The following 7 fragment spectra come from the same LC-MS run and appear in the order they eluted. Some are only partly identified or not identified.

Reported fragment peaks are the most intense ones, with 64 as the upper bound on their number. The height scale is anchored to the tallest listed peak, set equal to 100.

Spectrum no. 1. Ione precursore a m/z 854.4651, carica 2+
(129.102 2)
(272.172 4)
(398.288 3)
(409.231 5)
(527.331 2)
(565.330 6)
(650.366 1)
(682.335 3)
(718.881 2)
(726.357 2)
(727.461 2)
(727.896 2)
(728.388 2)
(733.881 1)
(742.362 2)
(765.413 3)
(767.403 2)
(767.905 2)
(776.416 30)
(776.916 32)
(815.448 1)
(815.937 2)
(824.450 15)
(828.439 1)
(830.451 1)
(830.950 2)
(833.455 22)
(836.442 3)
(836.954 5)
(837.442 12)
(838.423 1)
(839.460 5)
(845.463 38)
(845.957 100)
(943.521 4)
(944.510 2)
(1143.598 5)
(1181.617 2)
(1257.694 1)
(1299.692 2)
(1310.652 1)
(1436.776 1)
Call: KIRESLSEAERHPR - 0.99
Annotated peaks:
(129.102 2) unassigned
(272.172 4) y2
(398.288 3) b3
(409.231 5) y3
(527.331 2) b4
(565.330 6) y4
(650.366 1) b11++
(682.335 3) unassigned
(718.881 2) b12++
(726.357 2) unassigned
(727.461 2) unassigned
(727.896 2) unassigned
(728.388 2) unassigned
(733.881 1) y12++
(742.362 2) unassigned
(765.413 3) y6
(767.403 2) b13++
(767.905 2) b13++ 13C
(776.416 30) unassigned
(776.916 32) unassigned
(815.448 1) unassigned
(815.937 2) unassigned
(824.450 15) unassigned
(828.439 1) unassigned
(830.451 1) unassigned
(830.950 2) unassigned
(833.455 22) unassigned
(836.442 3) unassigned
(836.954 5) unassigned
(837.442 12) unassigned
(838.423 1) unassigned
(839.460 5) unassigned
(845.463 38) parent-H2O++
(845.957 100) parent-NH3++
(943.521 4) b8
(944.510 2) unassigned
(1143.598 5) b10
(1181.617 2) y10
(1257.694 1) unassigned
(1299.692 2) b11
(1310.652 1) y11
(1436.776 1) b12

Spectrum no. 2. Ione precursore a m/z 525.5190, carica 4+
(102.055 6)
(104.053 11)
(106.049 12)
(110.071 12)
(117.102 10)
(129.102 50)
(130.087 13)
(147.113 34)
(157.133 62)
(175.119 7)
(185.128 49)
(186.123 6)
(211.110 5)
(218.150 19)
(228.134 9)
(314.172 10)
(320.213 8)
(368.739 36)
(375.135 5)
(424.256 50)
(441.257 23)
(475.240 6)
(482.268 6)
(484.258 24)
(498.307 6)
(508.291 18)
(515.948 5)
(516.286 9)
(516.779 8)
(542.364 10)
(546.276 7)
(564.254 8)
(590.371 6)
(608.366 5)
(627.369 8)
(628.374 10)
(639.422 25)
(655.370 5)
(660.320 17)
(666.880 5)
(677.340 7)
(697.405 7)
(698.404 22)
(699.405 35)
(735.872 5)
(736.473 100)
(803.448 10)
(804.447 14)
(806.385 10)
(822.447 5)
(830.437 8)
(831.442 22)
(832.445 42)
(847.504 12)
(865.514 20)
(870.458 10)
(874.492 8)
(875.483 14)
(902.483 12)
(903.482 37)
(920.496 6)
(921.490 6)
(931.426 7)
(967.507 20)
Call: VQESGKPMKM(+15.99)PPLNAYHR - 0.50; or VQESGKPM(+15.99)KMPPLNAYHR - 0.40
Annotated peaks, taking the likeliest candidate:
(102.055 6) immonium E
(104.053 11) immonium M
(106.049 12) unassigned
(110.071 12) immonium H
(117.102 10) unassigned
(129.102 50) unassigned
(130.087 13) unassigned
(147.113 34) unassigned
(157.133 62) unassigned
(175.119 7) y1
(185.128 49) unassigned
(186.123 6) unassigned
(211.110 5) b2-NH3
(218.150 19) unassigned
(228.134 9) b2
(314.172 10) unassigned
(320.213 8) unassigned
(368.739 36) unassigned
(375.135 5) unassigned
(424.256 50) unassigned
(441.257 23) unassigned
(475.240 6) y3
(482.268 6) unassigned
(484.258 24) y8++
(498.307 6) unassigned
(508.291 18) unassigned
(515.948 5) unassigned
(516.286 9) unassigned
(516.779 8) unassigned
(542.364 10) unassigned
(546.276 7) y4
(564.254 8) unassigned
(590.371 6) unassigned
(608.366 5) unassigned
(627.369 8) unassigned
(628.374 10) unassigned
(639.422 25) unassigned
(655.370 5) unassigned
(660.320 17) y5
(666.880 5) unassigned
(677.340 7) unassigned
(697.405 7) unassigned
(698.404 22) unassigned
(699.405 35) unassigned
(735.872 5) y12++
(736.473 100) unassigned
(803.448 10) unassigned
(804.447 14) unassigned
(806.385 10) unassigned
(822.447 5) unassigned
(830.437 8) unassigned
(831.442 22) unassigned
(832.445 42) unassigned
(847.504 12) unassigned
(865.514 20) unassigned
(870.458 10) y7
(874.492 8) unassigned
(875.483 14) unassigned
(902.483 12) unassigned
(903.482 37) unassigned
(920.496 6) unassigned
(921.490 6) unassigned
(931.426 7) unassigned
(967.507 20) y8
Further peaks fit a co-eluting peptide: AIEPPPGIKK [z=2] - y1 147.113, b2 185.128, b3 314.172, y5 542.364, y6 639.422, y7 736.473, y8 865.514

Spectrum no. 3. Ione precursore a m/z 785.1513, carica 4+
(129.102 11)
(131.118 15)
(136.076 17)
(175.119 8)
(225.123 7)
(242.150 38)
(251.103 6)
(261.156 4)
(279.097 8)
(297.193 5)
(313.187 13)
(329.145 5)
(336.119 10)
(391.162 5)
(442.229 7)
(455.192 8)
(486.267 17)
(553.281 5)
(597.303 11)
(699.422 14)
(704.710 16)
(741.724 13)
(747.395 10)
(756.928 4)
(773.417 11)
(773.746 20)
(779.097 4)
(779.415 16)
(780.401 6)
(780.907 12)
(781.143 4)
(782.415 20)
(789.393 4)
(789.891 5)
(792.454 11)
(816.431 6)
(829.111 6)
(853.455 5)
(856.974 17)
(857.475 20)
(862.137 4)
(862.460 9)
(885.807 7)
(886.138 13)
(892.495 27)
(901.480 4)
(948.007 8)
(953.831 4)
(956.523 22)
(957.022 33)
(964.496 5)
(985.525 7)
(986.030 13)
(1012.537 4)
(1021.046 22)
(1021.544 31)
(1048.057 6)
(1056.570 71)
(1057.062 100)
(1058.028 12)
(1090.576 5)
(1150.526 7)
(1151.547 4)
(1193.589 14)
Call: YDGFAVSYKHPAAVAPAKAPDQAPAQPQNK - 0.99
Annotated peaks:
(129.102 11) y1-H2O
(131.118 15) unassigned
(136.076 17) immonium Y
(175.119 8) unassigned
(225.123 7) unassigned
(242.150 38) internal-AAV
(251.103 6) a2
(261.156 4) y2
(279.097 8) b2
(297.193 5) internal-PAK
(313.187 13) internal-AAVA
(329.145 5) unassigned
(336.119 10) b3
(391.162 5) internal-DGFA
(442.229 7) unassigned
(455.192 8) unassigned
(486.267 17) y4
(553.281 5) unassigned
(597.303 11) y11++
(699.422 14) unassigned
(704.710 16) unassigned
(741.724 13) unassigned
(747.395 10) unassigned
(756.928 4) unassigned
(773.417 11) unassigned
(773.746 20) unassigned
(779.097 4) unassigned
(779.415 16) unassigned
(780.401 6) unassigned
(780.907 12) y15++
(781.143 4) unassigned
(782.415 20) y7
(789.393 4) b15++
(789.891 5) b15++ 13C
(792.454 11) unassigned
(816.431 6) y16++
(829.111 6) y24+++
(853.455 5) y8
(856.974 17) unassigned
(857.475 20) unassigned
(862.137 4) y25+++
(862.460 9) unassigned
(885.807 7) y26+++
(886.138 13) y26+++ 13C
(892.495 27) unassigned
(901.480 4) y18++
(948.007 8) unassigned
(953.831 4) y28+++
(956.523 22) unassigned
(957.022 33) unassigned
(964.496 5) y9-NH3
(985.525 7) y20++
(986.030 13) y20++ 13C
(1012.537 4) b20-H2O++
(1021.046 22) unassigned
(1021.544 31) b20++
(1048.057 6) unassigned
(1056.570 71) unassigned
(1057.062 100) unassigned
(1058.028 12) unassigned
(1090.576 5) unassigned
(1150.526 7) b10-H2O
(1151.547 4) unassigned
(1193.589 14) y11

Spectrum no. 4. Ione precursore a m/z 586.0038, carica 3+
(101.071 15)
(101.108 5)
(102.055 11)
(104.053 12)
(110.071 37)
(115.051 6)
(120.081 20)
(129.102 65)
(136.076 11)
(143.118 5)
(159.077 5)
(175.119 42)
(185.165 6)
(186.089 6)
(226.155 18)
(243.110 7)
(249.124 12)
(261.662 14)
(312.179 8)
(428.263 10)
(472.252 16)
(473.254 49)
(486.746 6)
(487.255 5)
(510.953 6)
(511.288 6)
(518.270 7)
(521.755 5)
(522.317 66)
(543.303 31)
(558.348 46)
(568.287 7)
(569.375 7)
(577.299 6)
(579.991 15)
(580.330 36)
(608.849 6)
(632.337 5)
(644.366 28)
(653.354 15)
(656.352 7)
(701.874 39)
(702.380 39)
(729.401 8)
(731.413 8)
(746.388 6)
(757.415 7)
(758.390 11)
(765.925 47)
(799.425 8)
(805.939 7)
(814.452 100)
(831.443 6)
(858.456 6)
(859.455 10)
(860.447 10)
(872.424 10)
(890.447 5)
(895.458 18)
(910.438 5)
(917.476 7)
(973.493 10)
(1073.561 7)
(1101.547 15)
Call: KPKDACTIARVEGIVR - 0.90
Annotated peaks:
(101.071 15) unassigned
(101.108 5) a1
(102.055 11) immonium E
(104.053 12) unassigned
(110.071 37) unassigned
(115.051 6) unassigned
(120.081 20) unassigned
(129.102 65) unassigned
(136.076 11) unassigned
(143.118 5) unassigned
(159.077 5) unassigned
(175.119 42) y1
(185.165 6) unassigned
(186.089 6) unassigned
(226.155 18) b2
(243.110 7) unassigned
(249.124 12) unassigned
(261.662 14) unassigned
(312.179 8) unassigned
(428.263 10) unassigned
(472.252 16) unassigned
(473.254 49) unassigned
(486.746 6) unassigned
(487.255 5) unassigned
(510.953 6) y14+++
(511.288 6) y14+++ 13C
(518.270 7) unassigned
(521.755 5) unassigned
(522.317 66) unassigned
(543.303 31) y15+++
(558.348 46) unassigned
(568.287 7) unassigned
(569.375 7) unassigned
(577.299 6) unassigned
(579.991 15) unassigned
(580.330 36) parent-NH3+++
(608.849 6) y11++
(632.337 5) unassigned
(644.366 28) y12++
(653.354 15) unassigned
(656.352 7) unassigned
(701.874 39) y13++
(702.380 39) y13++ 13C
(729.401 8) unassigned
(731.413 8) unassigned
(746.388 6) unassigned
(757.415 7) y14-NH3++
(758.390 11) unassigned
(765.925 47) y14++
(799.425 8) unassigned
(805.939 7) y15-NH3++
(814.452 100) y15++
(831.443 6) unassigned
(858.456 6) unassigned
(859.455 10) unassigned
(860.447 10) unassigned
(872.424 10) unassigned
(890.447 5) unassigned
(895.458 18) unassigned
(910.438 5) unassigned
(917.476 7) unassigned
(973.493 10) unassigned
(1073.561 7) unassigned
(1101.547 15) unassigned

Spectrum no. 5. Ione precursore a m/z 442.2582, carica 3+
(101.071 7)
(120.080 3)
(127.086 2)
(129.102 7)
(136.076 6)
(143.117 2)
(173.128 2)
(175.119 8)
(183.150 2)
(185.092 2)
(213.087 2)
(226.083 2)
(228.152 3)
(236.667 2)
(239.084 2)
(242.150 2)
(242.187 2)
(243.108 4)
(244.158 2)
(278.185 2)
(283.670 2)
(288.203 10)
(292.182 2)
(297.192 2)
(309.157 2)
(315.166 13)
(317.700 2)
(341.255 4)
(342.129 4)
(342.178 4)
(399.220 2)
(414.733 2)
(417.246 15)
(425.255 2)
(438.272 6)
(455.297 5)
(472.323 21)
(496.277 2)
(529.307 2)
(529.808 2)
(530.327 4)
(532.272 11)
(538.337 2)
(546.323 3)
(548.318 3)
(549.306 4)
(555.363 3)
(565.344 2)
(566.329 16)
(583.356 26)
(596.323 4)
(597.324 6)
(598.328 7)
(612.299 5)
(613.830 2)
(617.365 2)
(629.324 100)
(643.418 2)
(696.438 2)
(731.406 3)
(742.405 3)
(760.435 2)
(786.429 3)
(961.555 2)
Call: KIVNQLPDELR - 0.99
Annotated peaks:
(101.071 7) immonium Q
(120.080 3) unassigned
(127.086 2) unassigned
(129.102 7) unassigned
(136.076 6) unassigned
(143.117 2) unassigned
(173.128 2) unassigned
(175.119 8) y1
(183.150 2) unassigned
(185.092 2) internal-PD-CO
(213.087 2) internal-PD
(226.083 2) unassigned
(228.152 3) b4++
(236.667 2) unassigned
(239.084 2) unassigned
(242.150 2) internal-QL
(242.187 2) b2
(243.108 4) internal-NQ
(244.158 2) unassigned
(278.185 2) unassigned
(283.670 2) b5-NH3++
(288.203 10) y2
(292.182 2) b5++
(297.192 2) unassigned
(309.157 2) unassigned
(315.166 13) y5++
(317.700 2) unassigned
(341.255 4) b3
(342.129 4) internal-PDE
(342.178 4) internal-VNQ
(399.220 2) unassigned
(414.733 2) unassigned
(417.246 15) y3
(425.255 2) unassigned
(438.272 6) b4-NH3
(455.297 5) b4
(472.323 21) unassigned
(496.277 2) unassigned
(529.307 2) unassigned
(529.808 2) unassigned
(530.327 4) unassigned
(532.272 11) y4
(538.337 2) unassigned
(546.323 3) unassigned
(548.318 3) unassigned
(549.306 4) unassigned
(555.363 3) a5
(565.344 2) b5-H2O
(566.329 16) b5-NH3
(583.356 26) b5
(596.323 4) unassigned
(597.324 6) unassigned
(598.328 7) unassigned
(612.299 5) y5-NH3
(613.830 2) unassigned
(617.365 2) unassigned
(629.324 100) y5
(643.418 2) unassigned
(696.438 2) b6
(731.406 3) unassigned
(742.405 3) y6
(760.435 2) unassigned
(786.429 3) unassigned
(961.555 2) unassigned

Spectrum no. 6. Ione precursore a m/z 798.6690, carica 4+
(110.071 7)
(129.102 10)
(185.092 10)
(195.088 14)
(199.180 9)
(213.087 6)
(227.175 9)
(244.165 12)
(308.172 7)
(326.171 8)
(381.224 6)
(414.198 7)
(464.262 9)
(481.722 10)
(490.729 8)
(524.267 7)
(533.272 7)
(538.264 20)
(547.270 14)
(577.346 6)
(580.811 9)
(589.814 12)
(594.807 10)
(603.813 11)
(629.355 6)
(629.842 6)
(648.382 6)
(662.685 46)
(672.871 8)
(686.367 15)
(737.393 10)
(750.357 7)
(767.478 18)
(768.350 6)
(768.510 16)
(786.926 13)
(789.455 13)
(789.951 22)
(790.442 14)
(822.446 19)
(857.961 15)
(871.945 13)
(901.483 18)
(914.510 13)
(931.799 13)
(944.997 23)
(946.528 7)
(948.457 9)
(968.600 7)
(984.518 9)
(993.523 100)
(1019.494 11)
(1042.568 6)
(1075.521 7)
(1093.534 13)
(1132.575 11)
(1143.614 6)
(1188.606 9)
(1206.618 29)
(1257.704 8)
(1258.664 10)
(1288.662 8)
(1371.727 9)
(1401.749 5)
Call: EMKEHLPDLLPSSAAVESPSLKNSLHHPK - 0.90
Annotated peaks:
(110.071 7) immonium H
(129.102 10) y1-H2O
(185.092 10) internal-PS
(195.088 14) unassigned
(199.180 9) internal-LL-CO
(213.087 6) internal-PD
(227.175 9) internal-LL
(244.165 12) y2
(308.172 7) unassigned
(326.171 8) internal-LPD
(381.224 6) y3
(414.198 7) internal-PSSAA
(464.262 9) unassigned
(481.722 10) b8-H2O++
(490.729 8) b8++
(524.267 7) unassigned
(533.272 7) unassigned
(538.264 20) b9-H2O++
(547.270 14) b9++
(577.346 6) unassigned
(580.811 9) unassigned
(589.814 12) unassigned
(594.807 10) b10-H2O++
(603.813 11) b10++
(629.355 6) y11++
(629.842 6) unassigned
(648.382 6) unassigned
(662.685 46) y19+++
(672.871 8) y12++
(686.367 15) unassigned
(737.393 10) y13++
(750.357 7) b6-H2O
(767.478 18) unassigned
(768.350 6) unassigned
(768.510 16) unassigned
(786.926 13) y14++
(789.455 13) unassigned
(789.951 22) unassigned
(790.442 14) unassigned
(822.446 19) y15++
(857.961 15) y16++
(871.945 13) unassigned
(901.483 18) y17++
(914.510 13) unassigned
(931.799 13) unassigned
(944.997 23) y18++
(946.528 7) unassigned
(948.457 9) unassigned
(968.600 7) unassigned
(984.518 9) y19-H2O++
(993.523 100) y19++
(1019.494 11) unassigned
(1042.568 6) unassigned
(1075.521 7) b9-H2O
(1093.534 13) b9
(1132.575 11) unassigned
(1143.614 6) unassigned
(1188.606 9) b10-H2O
(1206.618 29) b10
(1257.704 8) y11
(1258.664 10) unassigned
(1288.662 8) unassigned
(1371.727 9) unassigned
(1401.749 5) unassigned

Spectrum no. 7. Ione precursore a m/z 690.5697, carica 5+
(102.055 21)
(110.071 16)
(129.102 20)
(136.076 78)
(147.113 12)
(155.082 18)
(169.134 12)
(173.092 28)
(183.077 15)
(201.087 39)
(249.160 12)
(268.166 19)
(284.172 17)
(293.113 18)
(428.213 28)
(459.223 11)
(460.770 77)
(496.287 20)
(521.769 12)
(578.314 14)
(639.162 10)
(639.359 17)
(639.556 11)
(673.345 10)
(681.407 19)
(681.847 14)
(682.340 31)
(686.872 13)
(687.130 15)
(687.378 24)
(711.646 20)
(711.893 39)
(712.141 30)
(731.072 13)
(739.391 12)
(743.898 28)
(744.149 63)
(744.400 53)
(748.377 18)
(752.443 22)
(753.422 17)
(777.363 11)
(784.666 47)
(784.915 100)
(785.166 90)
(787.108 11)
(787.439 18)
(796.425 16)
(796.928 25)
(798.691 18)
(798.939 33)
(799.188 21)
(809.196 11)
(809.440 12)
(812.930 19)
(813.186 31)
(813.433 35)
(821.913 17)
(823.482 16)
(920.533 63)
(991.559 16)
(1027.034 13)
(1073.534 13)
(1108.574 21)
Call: EAIYEVNRDPAMADVFRVGKPVAPAAGQLVHK - 0.90
Annotated peaks:
(102.055 21) a1
(110.071 16) immonium H
(129.102 20) y1-H2O
(136.076 78) immonium Y
(147.113 12) y1
(155.082 18) unassigned
(169.134 12) unassigned
(173.092 28) a2
(183.077 15) b2-H2O
(201.087 39) b2
(249.160 12) unassigned
(268.166 19) internal-PVA
(284.172 17) y2
(293.113 18) unassigned
(428.213 28) unassigned
(459.223 11) b4-H2O
(460.770 77) y9++
(496.287 20) y10++
(521.769 12) unassigned
(578.314 14) unassigned
(639.162 10) unassigned
(639.359 17) unassigned
(639.556 11) unassigned
(673.345 10) unassigned
(681.407 19) y6
(681.847 14) unassigned
(682.340 31) unassigned
(686.872 13) unassigned
(687.130 15) unassigned
(687.378 24) unassigned
(711.646 20) unassigned
(711.893 39) unassigned
(712.141 30) unassigned
(731.072 13) y21+++
(739.391 12) unassigned
(743.898 28) unassigned
(744.149 63) unassigned
(744.400 53) unassigned
(748.377 18) unassigned
(752.443 22) y7
(753.422 17) unassigned
(777.363 11) unassigned
(784.666 47) unassigned
(784.915 100) unassigned
(785.166 90) unassigned
(787.108 11) y23+++
(787.439 18) y23+++ 13C
(796.425 16) unassigned
(796.928 25) unassigned
(798.691 18) unassigned
(798.939 33) unassigned
(799.188 21) unassigned
(809.196 11) unassigned
(809.440 12) unassigned
(812.930 19) unassigned
(813.186 31) unassigned
(813.433 35) unassigned
(821.913 17) unassigned
(823.482 16) y8
(920.533 63) y9
(991.559 16) y10
(1027.034 13) unassigned
(1073.534 13) unassigned
(1108.574 21) unassigned

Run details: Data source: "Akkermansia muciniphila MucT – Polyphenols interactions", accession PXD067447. Derived from Akkermansia muciniphila ATCC BAA-835. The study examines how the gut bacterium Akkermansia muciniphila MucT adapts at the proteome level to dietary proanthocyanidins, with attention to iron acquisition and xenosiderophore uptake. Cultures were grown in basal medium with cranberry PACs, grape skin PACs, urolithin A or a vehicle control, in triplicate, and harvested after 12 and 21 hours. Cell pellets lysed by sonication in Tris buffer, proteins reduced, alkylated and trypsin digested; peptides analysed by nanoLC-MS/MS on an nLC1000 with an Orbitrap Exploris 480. Protease used: trypsin. MS instrument: Orbitrap Exploris 480 | fragmentation: HCD.